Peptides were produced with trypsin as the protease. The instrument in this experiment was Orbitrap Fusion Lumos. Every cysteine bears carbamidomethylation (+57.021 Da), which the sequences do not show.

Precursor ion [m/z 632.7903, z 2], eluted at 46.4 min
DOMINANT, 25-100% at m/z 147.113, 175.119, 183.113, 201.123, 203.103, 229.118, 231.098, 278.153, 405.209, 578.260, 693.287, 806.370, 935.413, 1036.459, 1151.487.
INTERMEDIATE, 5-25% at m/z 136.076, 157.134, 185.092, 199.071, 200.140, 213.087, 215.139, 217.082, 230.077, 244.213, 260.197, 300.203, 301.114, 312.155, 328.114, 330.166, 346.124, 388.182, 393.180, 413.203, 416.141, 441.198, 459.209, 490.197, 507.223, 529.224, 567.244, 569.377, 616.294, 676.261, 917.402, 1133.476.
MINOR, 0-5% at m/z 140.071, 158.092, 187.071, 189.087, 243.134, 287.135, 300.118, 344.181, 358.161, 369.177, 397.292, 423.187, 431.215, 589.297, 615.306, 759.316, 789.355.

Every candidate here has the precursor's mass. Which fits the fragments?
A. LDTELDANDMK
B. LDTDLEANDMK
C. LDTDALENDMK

A, LDTELDANDMK. Tally of matched b and y ions: 13 for A, 10 for B and 9 for C.

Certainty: very high, 99%
Fragment annotation:
- 147.113: y1
- 187.071: internal-DA
- 189.087: internal-DT-CO
- 199.071: internal-DT-H2O
- 201.123: a2
- 203.103: internal-TE-CO
- 213.087: internal-TE-H2O
- 215.139: internal-EL-CO
- 217.082: internal-DT
- 229.118: b2
- 230.077: internal-ND
- 231.098: internal-TE
- 243.134: internal-EL
- 278.153: y2
- 301.114: internal-DAN
- 312.155: b3-H2O
- 328.114: internal-DTE-H2O
- 330.166: b3
- 344.181: internal-TEL
- 346.124: internal-DTE
- 358.161: internal-ELD
- 393.180: y3
- 416.141: internal-DAND
- 431.215: a4
- 441.198: b4-H2O
- 459.209: b4
- 490.197: y4-NH3
- 507.223: y4
- 567.244: y10-H2O²⁺
- 578.260: y5
- 676.261: y6-NH3
- 693.287: y6
- 806.370: y7
- 917.402: y8-H2O
- 935.413: y8
- 1036.459: y9
- 1133.476: y10-H2O
- 1151.487: y10